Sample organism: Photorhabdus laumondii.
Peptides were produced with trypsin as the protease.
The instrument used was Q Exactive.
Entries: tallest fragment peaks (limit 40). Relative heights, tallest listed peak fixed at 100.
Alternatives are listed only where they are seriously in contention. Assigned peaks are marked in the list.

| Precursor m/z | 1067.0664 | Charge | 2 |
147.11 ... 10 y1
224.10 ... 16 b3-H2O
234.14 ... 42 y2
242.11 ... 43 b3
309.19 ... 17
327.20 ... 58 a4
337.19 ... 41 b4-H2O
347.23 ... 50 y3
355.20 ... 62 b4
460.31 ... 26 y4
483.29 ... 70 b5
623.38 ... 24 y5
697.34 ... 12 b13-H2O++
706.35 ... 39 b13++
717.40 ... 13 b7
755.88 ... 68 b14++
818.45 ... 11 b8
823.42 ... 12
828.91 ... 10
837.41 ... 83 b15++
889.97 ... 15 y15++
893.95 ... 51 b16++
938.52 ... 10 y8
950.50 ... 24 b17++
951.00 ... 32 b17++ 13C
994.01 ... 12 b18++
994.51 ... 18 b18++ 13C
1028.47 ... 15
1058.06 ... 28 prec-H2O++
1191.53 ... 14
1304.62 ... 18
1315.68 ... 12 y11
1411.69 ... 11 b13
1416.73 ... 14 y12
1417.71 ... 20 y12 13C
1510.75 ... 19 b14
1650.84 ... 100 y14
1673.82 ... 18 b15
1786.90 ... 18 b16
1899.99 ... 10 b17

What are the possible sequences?
PGSIKPHTTFESEVYILSK (almost certain)